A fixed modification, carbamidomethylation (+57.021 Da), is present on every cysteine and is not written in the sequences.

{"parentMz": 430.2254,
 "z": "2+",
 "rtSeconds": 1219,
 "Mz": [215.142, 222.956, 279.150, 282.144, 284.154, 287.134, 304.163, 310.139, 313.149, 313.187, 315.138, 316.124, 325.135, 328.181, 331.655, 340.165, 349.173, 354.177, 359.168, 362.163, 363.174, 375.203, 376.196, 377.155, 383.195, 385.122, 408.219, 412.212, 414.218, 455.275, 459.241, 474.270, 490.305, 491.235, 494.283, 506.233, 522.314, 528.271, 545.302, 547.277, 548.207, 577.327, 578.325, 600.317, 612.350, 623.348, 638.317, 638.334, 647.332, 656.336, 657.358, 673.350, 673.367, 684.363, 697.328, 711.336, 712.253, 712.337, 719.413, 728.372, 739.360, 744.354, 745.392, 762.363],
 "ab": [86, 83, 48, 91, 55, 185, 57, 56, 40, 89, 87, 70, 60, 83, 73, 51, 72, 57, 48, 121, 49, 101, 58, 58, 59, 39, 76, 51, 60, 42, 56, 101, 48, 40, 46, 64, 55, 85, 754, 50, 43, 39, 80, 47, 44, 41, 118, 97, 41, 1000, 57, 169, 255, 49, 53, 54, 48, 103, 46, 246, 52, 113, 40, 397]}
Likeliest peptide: WQAVAER
Confidence in the match: almost certain, 99%
Modifications: none
Formula: C38H58N12O11
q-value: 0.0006
Organism: Caulobacter vibrioides
Stretches of unproven order: E6-R7
Annotation: 287.134: y2-NH3 | 304.163: y2 | 328.181: y6-H2O²⁺ | 375.203: y3 | 474.270: y4 | 545.302: y5 | 656.336: y6-NH3 | 673.367: y6

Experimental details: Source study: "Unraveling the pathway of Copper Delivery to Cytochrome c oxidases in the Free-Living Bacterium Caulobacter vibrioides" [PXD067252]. organism=Caulobacter vibrioides NA1000. Sample details: strain: NA1000; material: whole cells. Proteins were cut into peptides with trypsin. What were the spectra measured on? timsTOF Pro.